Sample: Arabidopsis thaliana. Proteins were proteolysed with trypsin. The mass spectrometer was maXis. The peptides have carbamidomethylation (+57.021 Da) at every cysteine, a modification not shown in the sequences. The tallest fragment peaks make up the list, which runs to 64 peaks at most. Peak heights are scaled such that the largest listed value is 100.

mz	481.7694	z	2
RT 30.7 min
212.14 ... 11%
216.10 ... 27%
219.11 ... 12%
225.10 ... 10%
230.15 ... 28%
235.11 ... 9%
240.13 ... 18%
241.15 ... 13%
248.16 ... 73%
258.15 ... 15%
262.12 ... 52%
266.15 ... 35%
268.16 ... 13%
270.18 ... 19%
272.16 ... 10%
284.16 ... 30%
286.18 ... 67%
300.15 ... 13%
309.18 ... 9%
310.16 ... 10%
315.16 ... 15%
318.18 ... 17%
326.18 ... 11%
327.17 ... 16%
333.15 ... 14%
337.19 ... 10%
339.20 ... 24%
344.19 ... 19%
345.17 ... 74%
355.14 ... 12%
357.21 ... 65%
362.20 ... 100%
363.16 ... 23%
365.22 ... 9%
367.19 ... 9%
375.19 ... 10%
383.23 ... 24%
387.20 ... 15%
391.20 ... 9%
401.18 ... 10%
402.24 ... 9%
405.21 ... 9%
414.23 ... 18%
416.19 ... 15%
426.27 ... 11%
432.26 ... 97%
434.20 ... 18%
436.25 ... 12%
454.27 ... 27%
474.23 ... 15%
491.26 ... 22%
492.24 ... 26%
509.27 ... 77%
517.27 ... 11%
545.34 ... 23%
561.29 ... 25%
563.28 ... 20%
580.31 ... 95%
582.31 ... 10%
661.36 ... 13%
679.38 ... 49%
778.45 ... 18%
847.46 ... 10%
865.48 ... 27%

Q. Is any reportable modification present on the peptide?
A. The answer is no.

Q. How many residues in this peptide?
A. 9 amino acid residues.

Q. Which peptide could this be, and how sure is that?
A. PSVVAFNTK - high

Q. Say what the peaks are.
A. 216.10 -> internal NT, 219.11 -> internal AF, 230.15 -> y2-H2O, 248.16 -> y2, 262.12 -> internal FN, 266.15 -> b3-H2O, 284.16 -> b3, 286.18 -> internal SVV, 318.18 -> internal VAF, 333.15 -> internal AFN, 344.19 -> y3-H2O, 345.17 -> y3-NH3, 357.21 -> internal SVVA, 362.20 -> y3, 363.16 -> internal FNT, 365.22 -> b4-H2O, 383.23 -> b4, 426.27 -> a5, 434.20 -> internal AFNT, 436.25 -> b5-H2O, 454.27 -> b5, 491.26 -> y4-H2O, 492.24 -> y4-NH3, 509.27 -> y4, 563.28 -> y5-NH3, 580.31 -> y5, 661.36 -> y6-H2O, 679.38 -> y6, 778.45 -> y7, 847.46 -> y8-H2O, 865.48 -> y8